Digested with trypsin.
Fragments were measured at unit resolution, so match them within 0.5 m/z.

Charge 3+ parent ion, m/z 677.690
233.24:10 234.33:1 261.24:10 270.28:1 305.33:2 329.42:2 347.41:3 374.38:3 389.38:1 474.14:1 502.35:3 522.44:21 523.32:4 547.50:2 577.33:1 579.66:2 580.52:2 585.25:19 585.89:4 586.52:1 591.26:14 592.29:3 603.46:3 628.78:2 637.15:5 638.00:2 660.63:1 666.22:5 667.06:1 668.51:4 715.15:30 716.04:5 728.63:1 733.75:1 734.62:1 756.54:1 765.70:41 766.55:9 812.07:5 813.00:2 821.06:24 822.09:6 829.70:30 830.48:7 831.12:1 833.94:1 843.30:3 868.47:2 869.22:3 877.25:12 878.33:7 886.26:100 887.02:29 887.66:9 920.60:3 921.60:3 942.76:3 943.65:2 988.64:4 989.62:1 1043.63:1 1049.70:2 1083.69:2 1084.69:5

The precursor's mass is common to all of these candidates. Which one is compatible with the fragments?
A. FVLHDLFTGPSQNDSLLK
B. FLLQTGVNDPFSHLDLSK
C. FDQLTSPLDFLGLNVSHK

Option B.

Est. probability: 0.99
Marked peaks: [(233.24, "a2"), (261.24, "b2"), (347.41, "y3"), (374.38, "b3"), (502.35, "b4"), (522.44, "y9^2"), (579.66, "y10^2"), (585.25, "b5-H2O or y16-H2O^3"), (591.26, "y16^3"), (603.46, "b5"), (637.15, "y11^2"), (715.15, "y13^2"), (765.70, "y14^2"), (829.70, "y15^2"), (877.25, "y16-H2O^2 or y16-NH3^2"), (886.26, "y16^2"), (988.64, "b9"), (989.62, "b9 iso1")]